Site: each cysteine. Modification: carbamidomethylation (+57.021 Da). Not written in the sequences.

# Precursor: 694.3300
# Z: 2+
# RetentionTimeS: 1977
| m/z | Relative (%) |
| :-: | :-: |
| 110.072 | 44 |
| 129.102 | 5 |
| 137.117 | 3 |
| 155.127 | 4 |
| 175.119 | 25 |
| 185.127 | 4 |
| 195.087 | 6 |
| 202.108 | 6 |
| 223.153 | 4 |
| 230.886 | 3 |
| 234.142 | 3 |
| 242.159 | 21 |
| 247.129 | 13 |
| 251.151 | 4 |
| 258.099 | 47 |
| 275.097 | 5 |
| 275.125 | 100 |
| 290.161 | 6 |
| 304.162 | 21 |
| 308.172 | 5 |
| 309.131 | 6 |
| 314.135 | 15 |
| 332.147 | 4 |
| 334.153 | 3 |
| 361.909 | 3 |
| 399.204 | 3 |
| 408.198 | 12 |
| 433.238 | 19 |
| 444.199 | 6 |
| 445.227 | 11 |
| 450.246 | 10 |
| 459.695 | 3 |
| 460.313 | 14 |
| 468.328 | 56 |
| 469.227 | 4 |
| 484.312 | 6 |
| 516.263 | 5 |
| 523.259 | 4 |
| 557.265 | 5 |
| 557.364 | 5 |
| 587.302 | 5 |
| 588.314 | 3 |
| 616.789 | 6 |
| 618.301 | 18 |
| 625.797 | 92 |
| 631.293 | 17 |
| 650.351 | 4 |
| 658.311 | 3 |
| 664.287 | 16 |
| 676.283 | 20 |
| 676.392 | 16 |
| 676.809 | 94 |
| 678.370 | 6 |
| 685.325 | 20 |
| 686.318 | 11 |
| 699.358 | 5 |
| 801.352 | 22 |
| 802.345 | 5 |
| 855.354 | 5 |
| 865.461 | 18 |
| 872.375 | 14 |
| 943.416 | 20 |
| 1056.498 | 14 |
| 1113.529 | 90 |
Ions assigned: 110.072 -> H immonium, 175.119 -> y1, 185.127 -> internal LA, 195.087 -> internal HG, 247.129 -> a2, 275.125 -> b2, 304.162 -> y2, 308.172 -> internal HGL, 314.135 -> b3-H2O, 332.147 -> b3, 445.227 -> b4, 469.227 -> b10-H2O++, 516.263 -> b5, 557.265 -> y11++, 587.302 -> b6, 616.789 -> y12-H2O++, 625.797 -> y12++, 664.287 -> y6, 685.325 -> precursor-H2O++, 801.352 -> y7, 855.354 -> y8-NH3, 872.375 -> y8, 943.416 -> y9, 1056.498 -> y10, 1113.529 -> y11
Proposed peptide: HHGLAAHSSGEER, probability 0.99
Residues whose order the peaks leave open: S8-E11

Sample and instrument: Material from Homo sapiens was analysed. Sample conditions: material: formalin-fixed paraffin-embedded tumor tissue; clinical group: diffuse large B-cell lymphoma; mixed: patient tumor and super-SILAC cell line standard; extract: tryptic peptides, strong anion exchange fractionation. Peptides were generated by digestion with trypsin. The experiment used HCD for fragmentation.